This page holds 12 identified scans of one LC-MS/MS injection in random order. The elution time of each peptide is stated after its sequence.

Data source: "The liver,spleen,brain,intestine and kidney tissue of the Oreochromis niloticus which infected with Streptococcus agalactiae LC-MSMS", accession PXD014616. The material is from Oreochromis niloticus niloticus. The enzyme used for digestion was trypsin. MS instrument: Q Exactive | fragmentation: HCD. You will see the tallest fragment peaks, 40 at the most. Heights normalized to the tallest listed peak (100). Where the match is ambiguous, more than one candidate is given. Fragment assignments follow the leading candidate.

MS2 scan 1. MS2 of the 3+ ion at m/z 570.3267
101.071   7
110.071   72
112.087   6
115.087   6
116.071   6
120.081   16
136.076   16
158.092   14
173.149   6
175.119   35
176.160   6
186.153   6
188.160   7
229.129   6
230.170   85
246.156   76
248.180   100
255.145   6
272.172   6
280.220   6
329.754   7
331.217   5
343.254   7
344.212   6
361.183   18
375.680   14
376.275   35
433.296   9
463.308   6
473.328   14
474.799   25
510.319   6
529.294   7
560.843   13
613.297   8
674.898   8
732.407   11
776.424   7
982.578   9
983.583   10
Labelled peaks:
112.087 imm R-NH3
120.081 imm F
158.092 y1-NH3
175.119 y1
229.129 y2-NH3
230.170 cleaved tag
246.156 y2
361.183 y3
474.799 b4++
510.319 b5++
560.843 b6++
674.898 b8++
732.407 b9++
Proposed sequence: (+229.16)-K(+229.16)VFDATIDN(+0.98)AR, probability 0.99
RT: 46.1 min

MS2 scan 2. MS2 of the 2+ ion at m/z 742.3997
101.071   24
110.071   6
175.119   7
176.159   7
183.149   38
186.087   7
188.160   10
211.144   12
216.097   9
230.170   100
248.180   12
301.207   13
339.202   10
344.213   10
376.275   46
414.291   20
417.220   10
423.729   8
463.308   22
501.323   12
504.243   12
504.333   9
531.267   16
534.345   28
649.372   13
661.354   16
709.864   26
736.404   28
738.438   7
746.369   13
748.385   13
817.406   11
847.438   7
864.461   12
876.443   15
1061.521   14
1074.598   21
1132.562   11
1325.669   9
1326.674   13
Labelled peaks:
101.071 imm Q
230.170 cleaved tag
344.213 b1
376.275 y1
504.243 b2
504.333 y2
738.438 y4
746.369 b4
817.406 b5
Proposed sequence: (+229.16)-NC(+57.02)IEAYQK(+229.16), probability 0.99
RT: 38.7 min

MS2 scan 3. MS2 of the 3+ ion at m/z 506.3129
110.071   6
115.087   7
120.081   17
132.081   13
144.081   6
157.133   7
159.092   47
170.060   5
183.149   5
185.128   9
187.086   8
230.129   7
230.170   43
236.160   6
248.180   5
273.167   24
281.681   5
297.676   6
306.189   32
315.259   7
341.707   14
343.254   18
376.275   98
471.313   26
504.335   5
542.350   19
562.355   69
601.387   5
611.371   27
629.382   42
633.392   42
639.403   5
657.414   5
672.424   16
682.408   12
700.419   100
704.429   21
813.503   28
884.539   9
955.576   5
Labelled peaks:
157.133 int. AL-CO
159.092 imm W
185.128 int. AL
230.170 cleaved tag
273.167 y2-NH3++
281.681 y2++
315.259 a1
343.254 b1
376.275 y1
471.313 b2
542.350 b3
562.355 y2
601.387 a4
611.371 b4-H2O
629.382 b4
633.392 y3
672.424 a5
682.408 b5-H2O
700.419 b5
704.429 y4
813.503 b6
884.539 b7
955.576 b8
Proposed sequence: (+229.16)-LQASALAAWK(+229.16), probability 0.99
RT: 69.3 min

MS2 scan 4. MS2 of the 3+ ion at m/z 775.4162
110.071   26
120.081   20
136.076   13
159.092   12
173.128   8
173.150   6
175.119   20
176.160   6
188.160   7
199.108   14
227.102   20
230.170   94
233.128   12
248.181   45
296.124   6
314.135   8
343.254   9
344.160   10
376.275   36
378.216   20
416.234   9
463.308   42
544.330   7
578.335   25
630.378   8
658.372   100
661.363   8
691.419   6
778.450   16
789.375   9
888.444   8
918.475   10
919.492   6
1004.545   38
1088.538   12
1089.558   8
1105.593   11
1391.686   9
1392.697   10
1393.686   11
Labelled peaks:
136.076 imm Y
199.108 int. TP
227.102 int. PE
230.170 cleaved tag
296.124 int. PES-H2O
314.135 int. PES
343.254 b1
376.275 y1
463.308 y2
544.330 b4
578.335 y3
630.378 a5
658.372 b5
691.419 y4
778.450 y5
1004.545 y7
1105.593 y8
Proposed sequence: (+229.16)-LSGGNPYTSITPESIN(+0.98)SK(+229.16), probability 0.99
RT: 65.2 min

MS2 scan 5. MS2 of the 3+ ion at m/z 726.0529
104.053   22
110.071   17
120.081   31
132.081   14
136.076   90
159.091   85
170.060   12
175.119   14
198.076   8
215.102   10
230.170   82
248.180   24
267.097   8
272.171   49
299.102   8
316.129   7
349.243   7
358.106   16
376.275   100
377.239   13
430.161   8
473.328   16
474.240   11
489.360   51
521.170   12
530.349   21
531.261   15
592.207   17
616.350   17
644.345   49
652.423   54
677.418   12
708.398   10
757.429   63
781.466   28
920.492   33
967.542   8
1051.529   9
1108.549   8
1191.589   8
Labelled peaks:
104.053 imm M
136.076 imm Y
159.091 imm W
230.170 cleaved tag
316.129 int. WE
376.275 y1
474.240 b2
489.360 y2
531.261 b3
616.350 a4
644.345 b4
652.423 y3
757.429 b5
781.466 y4
920.492 b6
967.542 y5
1051.529 b7
1108.549 b8
1191.589 b9-H2O
Proposed sequence: (+229.16)-EDGIIYMGTWEYIK(+229.16), probability 0.99
RT: 85.5 min

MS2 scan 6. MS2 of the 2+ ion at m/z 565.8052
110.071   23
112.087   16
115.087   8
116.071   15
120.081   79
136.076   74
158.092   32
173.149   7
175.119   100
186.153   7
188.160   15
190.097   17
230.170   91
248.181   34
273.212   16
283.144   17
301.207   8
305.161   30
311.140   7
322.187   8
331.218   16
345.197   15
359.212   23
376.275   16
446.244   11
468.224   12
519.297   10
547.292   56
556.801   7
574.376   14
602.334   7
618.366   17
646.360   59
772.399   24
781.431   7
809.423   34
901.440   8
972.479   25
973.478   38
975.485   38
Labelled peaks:
112.087 imm R-NH3
120.081 imm F
136.076 imm Y
158.092 y1-NH3
175.119 y1
230.170 cleaved tag
283.144 int. YF-CO
305.161 y2-NH3
311.140 int. YF
322.187 y2
331.218 a1
359.212 b1
446.244 b2
468.224 y3-NH3
519.297 a3
547.292 b3
556.801 precursor-H2O++
618.366 a4
646.360 b4
772.399 y6
781.431 a5
809.423 b5
Proposed sequence: (+229.16)-ESTVYFR, probability 0.99
RT: 39.3 min

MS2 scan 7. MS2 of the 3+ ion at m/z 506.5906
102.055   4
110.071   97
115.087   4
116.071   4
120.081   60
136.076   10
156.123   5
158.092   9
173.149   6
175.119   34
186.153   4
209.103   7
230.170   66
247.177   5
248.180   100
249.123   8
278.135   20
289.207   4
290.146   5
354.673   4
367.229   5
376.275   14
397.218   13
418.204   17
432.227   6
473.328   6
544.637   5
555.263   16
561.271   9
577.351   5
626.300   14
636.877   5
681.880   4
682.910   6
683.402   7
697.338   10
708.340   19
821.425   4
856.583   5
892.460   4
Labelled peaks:
102.055 imm E
110.071 imm H
120.081 imm F
158.092 y1-NH3
175.119 y1
209.103 int. AH
230.170 cleaved tag
278.135 y4++
290.146 y2
418.204 y3
555.263 y4
626.300 y5
697.338 y6
708.340 b4
821.425 b5
892.460 b6
Proposed sequence: (+229.16)-FESDLAAHQDR, probability 0.99
RT: 26.3 min

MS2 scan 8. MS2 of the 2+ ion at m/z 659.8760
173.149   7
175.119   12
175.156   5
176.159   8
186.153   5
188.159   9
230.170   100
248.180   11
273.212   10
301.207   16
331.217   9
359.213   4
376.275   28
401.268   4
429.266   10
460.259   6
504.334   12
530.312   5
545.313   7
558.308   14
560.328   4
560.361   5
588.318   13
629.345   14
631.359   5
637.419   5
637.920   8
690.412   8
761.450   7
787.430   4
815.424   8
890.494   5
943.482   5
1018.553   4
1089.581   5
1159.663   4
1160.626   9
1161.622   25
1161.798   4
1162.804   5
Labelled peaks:
230.170 cleaved tag
273.212 a1
301.207 b1
376.275 y1
401.268 a2
429.266 b2
504.334 y2
530.312 a3
558.308 b3
629.345 b4
690.412 y3
761.450 y4
787.430 a5
815.424 b5
890.494 y5
943.482 b6
1018.553 y6
Proposed sequence: (+229.16)-AQEAWQK(+229.16), probability 0.99
RT: 37.2 min

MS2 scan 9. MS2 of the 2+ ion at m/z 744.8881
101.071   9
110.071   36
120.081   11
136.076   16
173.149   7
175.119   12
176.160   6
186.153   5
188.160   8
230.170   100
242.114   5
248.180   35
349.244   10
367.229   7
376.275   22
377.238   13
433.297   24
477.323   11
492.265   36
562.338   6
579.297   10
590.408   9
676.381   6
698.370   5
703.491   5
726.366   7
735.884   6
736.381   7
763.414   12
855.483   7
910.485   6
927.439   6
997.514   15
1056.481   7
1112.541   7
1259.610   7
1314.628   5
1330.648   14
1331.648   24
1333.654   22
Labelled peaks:
120.081 imm F
230.170 cleaved tag
349.244 a1
376.275 y1
377.238 b1
433.297 y2
492.265 b2
562.338 y3
579.297 b3
676.381 y4
698.370 a4
726.366 b4
735.884 precursor-H2O++
736.381 precursor-NH3++
763.414 y5
910.485 y6
927.439 b6
997.514 y7
1056.481 b7
1112.541 y8
Proposed sequence: (+229.16)-FDSFSNEGK(+229.16), probability 0.99
RT: 51.4 min

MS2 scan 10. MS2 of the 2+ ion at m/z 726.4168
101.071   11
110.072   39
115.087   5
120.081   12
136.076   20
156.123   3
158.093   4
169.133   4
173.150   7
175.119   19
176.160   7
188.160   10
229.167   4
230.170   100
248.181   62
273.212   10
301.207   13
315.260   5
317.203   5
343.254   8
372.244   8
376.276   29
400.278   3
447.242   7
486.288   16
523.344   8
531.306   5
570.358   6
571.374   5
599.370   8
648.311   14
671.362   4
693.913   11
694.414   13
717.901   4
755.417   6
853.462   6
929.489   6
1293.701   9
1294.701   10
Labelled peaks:
120.081 imm F
230.170 cleaved tag
273.212 a1
301.207 b1
372.244 b2
376.276 y1
486.288 b3
523.344 y2
571.374 a4
599.370 b4
717.901 precursor-NH3++
853.462 y5
929.489 b7
Proposed sequence: (+229.16)-AANISNEFK(+229.16), probability 0.99
RT: 47.4 min

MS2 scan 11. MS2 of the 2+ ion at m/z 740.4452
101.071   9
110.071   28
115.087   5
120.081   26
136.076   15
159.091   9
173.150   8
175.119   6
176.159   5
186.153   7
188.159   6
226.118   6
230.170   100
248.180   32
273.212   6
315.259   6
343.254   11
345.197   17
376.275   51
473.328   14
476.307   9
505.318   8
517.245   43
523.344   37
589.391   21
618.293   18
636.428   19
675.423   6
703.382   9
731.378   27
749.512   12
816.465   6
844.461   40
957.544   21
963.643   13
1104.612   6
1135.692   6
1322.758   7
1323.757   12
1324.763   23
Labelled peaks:
120.081 imm F
230.170 cleaved tag
345.197 b1
376.275 y1
517.245 b3
523.344 y2
618.293 b4
636.428 y3
703.382 a5
731.378 b5
749.512 y4
816.465 a6
844.461 b6
957.544 b7
963.643 y6
1104.612 b8
1135.692 y8
Proposed sequence: (+229.16)-DGDTLLIFK(+229.16), probability 0.99
RT: 76.4 min

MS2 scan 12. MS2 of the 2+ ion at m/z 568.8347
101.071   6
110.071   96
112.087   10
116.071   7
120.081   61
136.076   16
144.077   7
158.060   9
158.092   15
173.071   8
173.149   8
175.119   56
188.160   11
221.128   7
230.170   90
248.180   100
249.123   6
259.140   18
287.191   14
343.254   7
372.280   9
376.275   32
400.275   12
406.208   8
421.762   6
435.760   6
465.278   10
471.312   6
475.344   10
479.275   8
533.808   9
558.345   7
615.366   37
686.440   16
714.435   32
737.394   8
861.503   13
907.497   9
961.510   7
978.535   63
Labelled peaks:
112.087 imm R-NH3
120.081 imm F
158.092 y1-NH3
175.119 y1
230.170 cleaved tag
259.140 y2-NH3
287.191 b1
372.280 a2
400.275 b2
406.208 y3-NH3
471.312 b3
558.345 b4
615.366 b5
686.440 a6
714.435 b6
737.394 y7
861.503 b7
Proposed sequence: (+229.16)-GLASGVFTR, probability 0.99
RT: 48.2 min